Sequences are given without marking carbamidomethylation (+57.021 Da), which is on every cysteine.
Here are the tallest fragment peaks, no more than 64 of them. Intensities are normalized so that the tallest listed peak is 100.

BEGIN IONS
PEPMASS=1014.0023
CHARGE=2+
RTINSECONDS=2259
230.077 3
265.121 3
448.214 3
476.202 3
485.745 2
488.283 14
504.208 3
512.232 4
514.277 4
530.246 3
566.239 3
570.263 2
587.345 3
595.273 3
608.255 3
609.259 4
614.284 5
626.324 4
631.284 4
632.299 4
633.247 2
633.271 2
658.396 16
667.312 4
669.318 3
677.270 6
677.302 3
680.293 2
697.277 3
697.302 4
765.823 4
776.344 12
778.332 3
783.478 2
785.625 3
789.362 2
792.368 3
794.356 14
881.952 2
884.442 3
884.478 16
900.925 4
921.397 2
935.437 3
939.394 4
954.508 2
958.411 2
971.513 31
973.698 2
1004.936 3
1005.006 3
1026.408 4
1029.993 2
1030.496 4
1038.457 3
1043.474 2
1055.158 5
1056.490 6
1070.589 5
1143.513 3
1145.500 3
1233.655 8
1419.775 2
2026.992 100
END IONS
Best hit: YTVEDSVYVSPEAVGAGVGK
Probability correct: 90%
PTMs: none | Theoretical neutral mass: 2025.9895 Da | Intensity explained: 65% | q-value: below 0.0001 | Source protein: Phosphinothricin N-acetyltransferase (CCNA_00984, A0A0H3C6W1) | Residues: 81-100 | Organism: Caulobacter vibrioides | Measured neutral mass: 2025.990 Da | Residues whose order the peaks leave open: Y1-T2, V3-D5, S6-V7, P11-E12, G15-K20
Peak labels:
265.12  b2
488.28  y6
587.35  y7
608.26  b5
658.40  y8
677.27  b6-H2O
776.34  b7-H2O
794.36  b7
881.95  y18++
884.48  y10
939.39  b8-H2O
971.51  y11
1005.01  prec-H2O++
1056.49  b9
1070.59  y12
1143.51  b10
1233.66  y13
1419.78  y15
2026.99  prec

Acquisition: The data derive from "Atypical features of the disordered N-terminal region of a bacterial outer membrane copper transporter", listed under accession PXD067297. The sample under study is from Caulobacter vibrioides NA1000. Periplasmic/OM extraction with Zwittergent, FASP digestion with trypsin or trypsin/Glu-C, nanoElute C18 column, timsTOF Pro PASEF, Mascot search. Conditions of this sample: strain: NA1000; medium: PYE. Digest: trypsin. Mass spectrometer: timsTOF Pro.